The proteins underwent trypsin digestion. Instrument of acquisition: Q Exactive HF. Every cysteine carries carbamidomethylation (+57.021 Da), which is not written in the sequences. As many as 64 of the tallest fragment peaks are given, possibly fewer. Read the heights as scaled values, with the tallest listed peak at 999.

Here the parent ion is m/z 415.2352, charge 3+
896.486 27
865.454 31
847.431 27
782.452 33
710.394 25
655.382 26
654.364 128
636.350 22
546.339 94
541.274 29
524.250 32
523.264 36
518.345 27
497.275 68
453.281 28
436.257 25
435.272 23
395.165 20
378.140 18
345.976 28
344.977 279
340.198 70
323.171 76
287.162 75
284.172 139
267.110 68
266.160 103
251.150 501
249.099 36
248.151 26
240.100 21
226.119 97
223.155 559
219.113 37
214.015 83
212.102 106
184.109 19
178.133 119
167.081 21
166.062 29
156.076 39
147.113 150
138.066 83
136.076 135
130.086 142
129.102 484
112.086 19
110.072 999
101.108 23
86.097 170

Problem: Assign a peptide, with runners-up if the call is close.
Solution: HLPNKLQEHK (very high)

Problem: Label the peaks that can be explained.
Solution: 86.097 is imm L/I, 101.108 is imm K, 110.072 is imm H, 129.102 is y1-H2O, 130.086 is y1-NH3, 147.113 is y1, 184.109 is internal PN-CO, 212.102 is internal PN, 223.155 is a2, 249.099 is internal EH-H2O, 251.150 is b2, 266.160 is y2-H2O, 267.110 is internal EH, 284.172 is y2, 287.162 is b5-NH3++, 340.198 is internal PNK, 395.165 is internal QEH, 453.281 is internal LPNK, 497.275 is y8++, 523.264 is y4-H2O, 524.250 is y4-NH3, 541.274 is y4, 636.350 is y5-H2O, 782.452 is y6

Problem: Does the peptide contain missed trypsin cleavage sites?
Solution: Yes, 1; the enzyme did not cut after K5.

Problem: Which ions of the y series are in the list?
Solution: y1, y2, y4, y6 and y8.

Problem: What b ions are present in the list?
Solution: b2.